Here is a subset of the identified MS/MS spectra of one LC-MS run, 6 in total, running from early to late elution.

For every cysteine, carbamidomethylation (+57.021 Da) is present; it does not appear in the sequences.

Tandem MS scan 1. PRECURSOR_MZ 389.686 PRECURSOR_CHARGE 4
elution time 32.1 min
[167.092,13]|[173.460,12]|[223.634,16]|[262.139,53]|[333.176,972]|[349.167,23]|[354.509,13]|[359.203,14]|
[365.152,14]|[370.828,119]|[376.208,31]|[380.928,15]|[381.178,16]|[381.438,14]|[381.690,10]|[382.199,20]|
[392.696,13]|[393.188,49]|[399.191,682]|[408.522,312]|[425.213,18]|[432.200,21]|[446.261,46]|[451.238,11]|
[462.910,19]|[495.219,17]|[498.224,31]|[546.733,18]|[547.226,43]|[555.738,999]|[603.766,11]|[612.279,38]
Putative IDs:
1. LHEDDKEQDIADK [90%]
Modifications: none | Intensity explained: 74% | Backbone bonds with an ion: 5 of 12 | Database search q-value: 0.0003 | From protein: Solute carrier family 12 member 2 (Slc12a2, P55012) | Protein's organism: Mus musculus
Fragment ions: 167.092 = y3++ | 223.634 = y4++ | 262.139 = y2 | 333.176 = y3 | 354.509 = y9+++ | 370.828 = b9+++ | 408.522 = b10+++ | 432.200 = b11+++ | 446.261 = y4 | 495.219 = b4 | 498.224 = b8++ | 546.733 = b9-H2O++ | 547.226 = b9-NH3++ | 555.738 = b9++ | 603.766 = b10-NH3++ | 612.279 = b10++

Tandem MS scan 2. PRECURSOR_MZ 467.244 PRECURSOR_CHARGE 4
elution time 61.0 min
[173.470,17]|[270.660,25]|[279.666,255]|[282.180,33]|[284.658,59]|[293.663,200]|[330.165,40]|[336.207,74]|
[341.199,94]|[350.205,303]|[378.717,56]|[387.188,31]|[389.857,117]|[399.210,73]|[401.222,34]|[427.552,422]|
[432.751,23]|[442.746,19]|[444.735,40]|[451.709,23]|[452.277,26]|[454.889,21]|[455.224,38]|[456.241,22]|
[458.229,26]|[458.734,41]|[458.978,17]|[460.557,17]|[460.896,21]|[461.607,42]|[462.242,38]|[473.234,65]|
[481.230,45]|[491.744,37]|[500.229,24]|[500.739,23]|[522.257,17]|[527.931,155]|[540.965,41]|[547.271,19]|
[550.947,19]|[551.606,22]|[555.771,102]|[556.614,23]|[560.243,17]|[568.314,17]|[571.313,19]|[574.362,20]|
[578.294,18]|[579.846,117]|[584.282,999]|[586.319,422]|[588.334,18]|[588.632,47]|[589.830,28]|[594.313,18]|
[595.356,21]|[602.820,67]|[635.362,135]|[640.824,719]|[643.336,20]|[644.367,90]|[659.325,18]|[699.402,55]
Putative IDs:
1. AKGDTLIGQCPEHLQAK [90%]
Modifications: only the fixed ones | Intensity explained: 67% | Backbone bonds with an ion: 5 of 16 | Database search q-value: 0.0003 | From protein: Nesprin-1 (Syne1, Q6ZWR6) | Protein's organism: Mus musculus
Fragment ions: 284.658 = b6-H2O++ | 293.663 = b6++ | 330.165 = int. DTL | 341.199 = b7-H2O++ | 350.205 = b7++ | 378.717 = b8++ | 387.188 = int. GDTL | 389.857 = y10+++ | 427.552 = y11+++ | 442.746 = b9++ | 455.224 = b5-H2O | 473.234 = b5 | 491.744 = y8++ | 555.771 = y9++ | 568.314 = b6-H2O | 584.282 = y10++ | 586.319 = b6 | 640.824 = y11++ | 699.402 = b7

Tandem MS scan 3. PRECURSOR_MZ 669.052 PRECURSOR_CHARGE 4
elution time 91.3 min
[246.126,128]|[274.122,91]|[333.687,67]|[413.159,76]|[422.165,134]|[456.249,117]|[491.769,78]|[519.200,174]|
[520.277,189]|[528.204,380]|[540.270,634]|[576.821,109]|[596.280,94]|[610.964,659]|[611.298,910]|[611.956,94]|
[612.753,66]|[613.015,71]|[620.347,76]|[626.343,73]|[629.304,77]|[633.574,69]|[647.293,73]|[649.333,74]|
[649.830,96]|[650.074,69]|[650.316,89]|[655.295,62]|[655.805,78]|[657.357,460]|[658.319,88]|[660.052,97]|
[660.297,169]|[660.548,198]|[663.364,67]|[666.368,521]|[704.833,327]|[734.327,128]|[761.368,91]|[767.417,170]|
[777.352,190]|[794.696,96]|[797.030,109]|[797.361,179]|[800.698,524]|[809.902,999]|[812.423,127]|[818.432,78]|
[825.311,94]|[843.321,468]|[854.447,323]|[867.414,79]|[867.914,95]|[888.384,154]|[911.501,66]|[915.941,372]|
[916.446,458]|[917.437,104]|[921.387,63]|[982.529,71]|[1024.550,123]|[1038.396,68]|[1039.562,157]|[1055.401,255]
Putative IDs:
1. CLAGHCGSPDPIVNGHISGDGFSYR [90%]
Modifications: only the fixed ones | Intensity explained: 58% | Backbone bonds with an ion: 9 of 24 | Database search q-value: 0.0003 | From protein: CUB and sushi domain-containing protein 1 (Csmd1, Q923L3) | Protein's organism: Mus musculus
Fragment ions: 246.126 = a2 | 274.122 = b2 | 413.159 = b8-H2O++ | 422.165 = b8++ | 519.200 = b10-H2O++ | 528.204 = b10++ | 540.270 = y15+++ | 610.964 = y17+++ | 611.298 = y5-H2O | 629.304 = y5 | 655.295 = y12++ | 704.833 = y13++ | 761.368 = y14++ | 800.698 = y23+++ | 809.902 = y15++ | 825.311 = b8-H2O | 843.321 = b8 | 867.414 = y16++ | 867.914 = y16++ iso1 | 888.384 = y8 | 915.941 = y17++ | 916.446 = y17++ iso1 | 1055.401 = b10

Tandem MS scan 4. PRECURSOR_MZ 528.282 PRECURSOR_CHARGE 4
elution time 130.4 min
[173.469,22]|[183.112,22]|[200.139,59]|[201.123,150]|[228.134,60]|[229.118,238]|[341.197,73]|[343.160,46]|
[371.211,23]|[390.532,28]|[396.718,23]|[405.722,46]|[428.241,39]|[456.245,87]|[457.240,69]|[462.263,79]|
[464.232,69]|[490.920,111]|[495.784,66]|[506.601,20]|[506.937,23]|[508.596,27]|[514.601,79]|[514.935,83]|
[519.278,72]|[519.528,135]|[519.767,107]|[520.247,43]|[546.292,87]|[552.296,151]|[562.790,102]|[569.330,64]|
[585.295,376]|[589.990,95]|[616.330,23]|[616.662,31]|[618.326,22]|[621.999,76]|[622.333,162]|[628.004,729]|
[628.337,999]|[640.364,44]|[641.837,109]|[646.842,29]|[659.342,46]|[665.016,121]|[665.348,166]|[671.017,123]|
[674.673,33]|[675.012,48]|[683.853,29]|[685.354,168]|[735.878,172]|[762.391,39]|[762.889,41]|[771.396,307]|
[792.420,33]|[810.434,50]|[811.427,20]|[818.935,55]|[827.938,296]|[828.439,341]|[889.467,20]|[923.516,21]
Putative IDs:
1. VENLLATSLLEMDHNRVR [99%]
Modifications: none | Intensity explained: 75% | Backbone bonds with an ion: 11 of 17 | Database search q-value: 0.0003 | From protein: Rho GTPase-activating protein 5 (Arhgap5, P97393) | Protein's organism: Mus musculus
Fragment ions: 200.139 = int. NL-CO | 201.123 = a2 | 228.134 = int. NL | 229.118 = b2 | 341.197 = y5++ | 343.160 = b3 | 390.532 = y9+++ | 456.245 = b4 | 457.240 = y11+++ | 464.232 = y7++ | 490.920 = y12+++ | 514.601 = y13+++ | 514.935 = y13+++ iso1 | 552.296 = y14+++ | 569.330 = b5 | 585.295 = y9++ | 589.990 = y15+++ | 628.004 = y16+++ | 628.337 = y16+++ iso1 | 640.364 = b6 | 641.837 = y10++ | 671.017 = y17+++ | 685.354 = y11++ | 735.878 = y12++ | 762.391 = y13-H2O++ | 762.889 = y13-NH3++ | 771.396 = y13++ | 810.434 = b8-H2O | 818.935 = y14-H2O++ | 827.938 = y14++ | 828.439 = b8 | 923.516 = b9-H2O

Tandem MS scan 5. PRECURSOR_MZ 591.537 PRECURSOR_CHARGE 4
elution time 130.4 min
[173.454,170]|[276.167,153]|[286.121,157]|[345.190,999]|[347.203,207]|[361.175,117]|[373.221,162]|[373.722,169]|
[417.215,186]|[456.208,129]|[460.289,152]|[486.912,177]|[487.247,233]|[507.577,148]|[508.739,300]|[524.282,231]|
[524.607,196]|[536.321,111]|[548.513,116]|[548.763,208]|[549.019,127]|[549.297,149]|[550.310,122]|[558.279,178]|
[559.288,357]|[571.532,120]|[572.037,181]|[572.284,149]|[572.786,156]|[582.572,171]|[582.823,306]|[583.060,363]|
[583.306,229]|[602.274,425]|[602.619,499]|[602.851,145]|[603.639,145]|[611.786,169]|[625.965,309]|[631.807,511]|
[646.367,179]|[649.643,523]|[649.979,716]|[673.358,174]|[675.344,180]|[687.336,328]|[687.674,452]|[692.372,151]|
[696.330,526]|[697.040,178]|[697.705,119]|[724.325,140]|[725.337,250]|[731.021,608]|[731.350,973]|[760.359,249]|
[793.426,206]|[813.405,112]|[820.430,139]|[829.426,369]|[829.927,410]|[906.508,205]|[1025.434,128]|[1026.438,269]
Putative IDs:
1. ATMIAAGDLQEFVPFGRDHCK [99%]
Modifications: only the fixed ones | Intensity explained: 41% | Backbone bonds with an ion: 10 of 20 | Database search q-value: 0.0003 | From protein: Anaphase-promoting complex subunit 1 (Anapc1, P53995) | Protein's organism: Mus musculus
Fragment ions: 286.121 = b3-H2O | 417.215 = b4 | 508.739 = y8++ | 548.513 = y19++++ | 548.763 = y19++++ iso1 | 549.019 = y19++++ iso2 | 558.279 = y9++ | 559.288 = b6 | 625.965 = y16+++ | 631.807 = y10++ | 649.643 = y17+++ | 649.979 = y17+++ iso1 | 687.336 = y18+++ | 687.674 = y18+++ iso1 | 696.330 = y11++ | 731.021 = y19+++ | 731.350 = y19+++ iso1 | 760.359 = y12++

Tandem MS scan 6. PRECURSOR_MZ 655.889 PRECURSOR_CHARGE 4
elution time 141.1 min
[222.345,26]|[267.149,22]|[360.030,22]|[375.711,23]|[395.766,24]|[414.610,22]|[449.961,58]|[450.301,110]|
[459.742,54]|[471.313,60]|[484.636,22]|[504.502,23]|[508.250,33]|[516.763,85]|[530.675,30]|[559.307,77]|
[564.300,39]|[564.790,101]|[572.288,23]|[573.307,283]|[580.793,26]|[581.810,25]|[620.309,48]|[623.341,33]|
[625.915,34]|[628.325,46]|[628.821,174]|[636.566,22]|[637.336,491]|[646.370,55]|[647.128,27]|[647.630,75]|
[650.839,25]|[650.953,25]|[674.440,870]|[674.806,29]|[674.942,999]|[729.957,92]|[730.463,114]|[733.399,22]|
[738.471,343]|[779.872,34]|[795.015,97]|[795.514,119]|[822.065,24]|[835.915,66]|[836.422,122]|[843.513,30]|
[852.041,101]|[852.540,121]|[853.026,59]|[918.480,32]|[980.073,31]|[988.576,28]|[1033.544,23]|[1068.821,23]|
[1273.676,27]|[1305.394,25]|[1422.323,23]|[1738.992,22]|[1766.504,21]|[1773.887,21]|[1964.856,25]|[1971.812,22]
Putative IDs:
1. YRNVLSGQNLQPPVIPLFPVIKK [90%]
Modifications: none | Intensity explained: 77% | Backbone bonds with an ion: 9 of 22 | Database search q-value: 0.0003 | From protein: Rap guanine nucleotide exchange factor 2 (Rapgef2, Q8CHG7) | Protein's organism: Mus musculus
Fragment ions: 267.149 = b4++ | 449.961 = y12+++ | 459.742 = b8++ | 471.313 = y8++ | 508.250 = b9-NH3++ | 516.763 = b9++ | 564.300 = b10-H2O++ | 564.790 = b10-NH3++ | 573.307 = b10++ | 625.915 = y11++ | 628.325 = b11-H2O++ | 628.821 = b11-NH3++ | 637.336 = b11++ | 646.370 = b5 | 674.440 = y12++ | 674.942 = y12++ iso1 | 729.957 = y13-NH3++ | 730.463 = y13-NH3++ iso1 | 733.399 = b6 | 738.471 = y13++ | 795.015 = y14++ | 795.514 = y14++ iso1 | 843.513 = y15-NH3++ | 852.041 = y15++ | 852.540 = y15++ iso1 | 918.480 = b8 | 1273.676 = b11

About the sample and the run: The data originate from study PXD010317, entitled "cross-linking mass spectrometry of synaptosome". Taxonomy: Mus musculus. The sample: run type: fraction series; strain: C57BL/6; material: hippocampus; extract: synaptosome fraction; treatment: DSSO cross-linking; fraction: SCX fraction 18. Digestion was done with trypsin. Instrument used: LTQ Orbitrap Elite. Fragmentation used: CID.